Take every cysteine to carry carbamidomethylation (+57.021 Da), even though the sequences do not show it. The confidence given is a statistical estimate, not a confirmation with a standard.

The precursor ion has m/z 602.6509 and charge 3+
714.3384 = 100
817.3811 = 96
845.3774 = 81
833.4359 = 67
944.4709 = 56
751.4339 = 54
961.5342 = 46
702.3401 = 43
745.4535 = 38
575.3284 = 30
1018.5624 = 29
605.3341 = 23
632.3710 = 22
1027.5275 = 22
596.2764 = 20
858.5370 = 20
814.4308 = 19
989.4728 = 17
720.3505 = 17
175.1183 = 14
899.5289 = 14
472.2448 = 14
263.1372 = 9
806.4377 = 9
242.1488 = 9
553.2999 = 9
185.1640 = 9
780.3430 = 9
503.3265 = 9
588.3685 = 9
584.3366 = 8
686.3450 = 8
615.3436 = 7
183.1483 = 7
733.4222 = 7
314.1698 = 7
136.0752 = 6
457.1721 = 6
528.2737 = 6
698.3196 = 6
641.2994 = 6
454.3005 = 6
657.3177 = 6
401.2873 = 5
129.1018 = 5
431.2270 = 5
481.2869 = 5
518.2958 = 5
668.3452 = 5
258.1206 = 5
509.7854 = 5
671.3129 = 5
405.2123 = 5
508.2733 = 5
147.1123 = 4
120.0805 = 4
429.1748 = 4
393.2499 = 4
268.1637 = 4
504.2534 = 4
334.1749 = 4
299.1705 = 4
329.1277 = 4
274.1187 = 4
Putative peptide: RIEEEGMPIYGLALSK (0.90)
Molecular formula: C80H132N20O25S; Mass error: -4.7 ppm; Explained intensity: 38%; Measured neutral mass: 1804.931 Da; Order not fixed by the main ion series: R1-E4, P8-I9, G11-S15
Identified fragments:
- y1 +K, 147.1123
- y6, 588.3685
- y7 +Y, 751.4339
- y9++ +PI, 481.2869
- b4, 528.2737
- b5 +E, 657.3177
- b6 +G, 714.3384
- b7 +M, 845.3774
- y1-H2O, 129.1018
- y7-H2O, 733.4222
- a6, 686.3450
- a7, 817.3811
- internal-GLA, 242.1488
- internal-IYG, 334.1749
- internal-YGLA, 405.2123
- internal-PIYG, 431.2270
- internal-PIYGLA, 615.3436
- Imm-Y, 136.0752

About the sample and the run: The sample was prepared from Polytomella sp. SAG 198.80. Total cell proteins stacked in 12% SDS-PAGE, in-gel trypsin digestion; nanoLC-MS/MS on Ultimate 3000 RSLCnano with C18 column (80 min gradient) and Q Exactive HF; label-free MS1 quantification. Recorded for this sample: strain: SAG 198.80; material: cells; medium: HBP medium with butyrate (1 gC/L); time: exponential growth phase. Proteins were proteolysed with trypsin. Measured on Q Exactive HF.